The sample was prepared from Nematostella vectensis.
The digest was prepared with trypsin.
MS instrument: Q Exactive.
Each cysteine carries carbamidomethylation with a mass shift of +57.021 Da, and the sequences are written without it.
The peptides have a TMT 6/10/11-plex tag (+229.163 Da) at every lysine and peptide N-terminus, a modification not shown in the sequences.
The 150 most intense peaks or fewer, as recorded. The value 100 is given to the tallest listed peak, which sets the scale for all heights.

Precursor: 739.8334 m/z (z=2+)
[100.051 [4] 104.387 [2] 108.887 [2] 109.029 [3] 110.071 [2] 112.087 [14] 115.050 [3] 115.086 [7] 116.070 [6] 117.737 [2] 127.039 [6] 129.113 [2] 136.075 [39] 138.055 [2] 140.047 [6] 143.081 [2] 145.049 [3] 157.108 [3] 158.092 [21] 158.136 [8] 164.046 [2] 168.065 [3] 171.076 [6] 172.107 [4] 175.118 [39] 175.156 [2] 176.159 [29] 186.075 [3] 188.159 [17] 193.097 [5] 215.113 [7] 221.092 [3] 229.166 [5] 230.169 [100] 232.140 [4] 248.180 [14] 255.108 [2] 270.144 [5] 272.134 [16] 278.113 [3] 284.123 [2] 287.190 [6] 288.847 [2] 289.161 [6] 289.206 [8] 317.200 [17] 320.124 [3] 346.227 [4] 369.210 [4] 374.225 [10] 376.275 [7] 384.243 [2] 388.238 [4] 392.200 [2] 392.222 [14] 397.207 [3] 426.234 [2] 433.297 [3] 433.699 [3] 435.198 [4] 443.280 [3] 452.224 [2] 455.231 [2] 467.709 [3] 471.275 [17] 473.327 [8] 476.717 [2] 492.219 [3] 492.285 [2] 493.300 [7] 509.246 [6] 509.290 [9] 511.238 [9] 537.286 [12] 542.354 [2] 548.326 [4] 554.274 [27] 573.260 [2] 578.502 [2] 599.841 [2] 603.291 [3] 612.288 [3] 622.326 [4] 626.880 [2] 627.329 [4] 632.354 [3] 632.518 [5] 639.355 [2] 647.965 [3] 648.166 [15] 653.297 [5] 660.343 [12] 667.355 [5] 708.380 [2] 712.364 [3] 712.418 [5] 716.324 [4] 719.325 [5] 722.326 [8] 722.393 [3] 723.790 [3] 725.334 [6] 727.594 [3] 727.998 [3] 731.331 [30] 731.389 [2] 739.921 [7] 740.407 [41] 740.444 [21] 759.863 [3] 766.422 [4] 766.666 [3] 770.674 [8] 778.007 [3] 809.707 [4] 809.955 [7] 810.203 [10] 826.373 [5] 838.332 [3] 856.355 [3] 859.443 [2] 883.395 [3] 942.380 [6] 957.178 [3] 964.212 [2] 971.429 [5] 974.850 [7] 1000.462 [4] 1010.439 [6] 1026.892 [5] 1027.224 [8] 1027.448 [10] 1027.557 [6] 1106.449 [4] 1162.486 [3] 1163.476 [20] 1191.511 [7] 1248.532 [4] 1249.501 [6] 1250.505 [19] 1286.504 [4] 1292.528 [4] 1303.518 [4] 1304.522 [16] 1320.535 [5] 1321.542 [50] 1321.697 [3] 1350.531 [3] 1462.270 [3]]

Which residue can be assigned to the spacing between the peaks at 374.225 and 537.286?
The gap is 163.061, which matches tyrosine (Y), residue mass 163.063.

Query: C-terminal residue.
Residue: arginine (R).

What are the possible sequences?
1. SGYSN[+0.9840]SGSGYGGR [0.85]

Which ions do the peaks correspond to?
230.169 is whole tag, 136.075 is imm(Y), 175.118 is y1, 158.092 is y1-NH3, 317.200 is b1, 272.134 is y3-NH3, 112.087 is imm(R-NH3), 537.286 is b3, 1027.448 is b9, 374.225 is b2, 509.290 is a3, 289.206 is a1, 215.113 is y2-NH3, 509.246 is y5, 289.161 is y3, 942.380 is y10, 653.297 is y7, 826.373 is b6, 232.140 is y2, 435.198 is y4-NH3, 346.227 is a2, 157.108 is y1-H2O, 278.113 is int GYG, 883.395 is b7, 492.219 is y5-NH3, 838.332 is y9-NH3, 452.224 is y4, 129.113 is imm(R)

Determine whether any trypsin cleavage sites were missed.
Count: 0.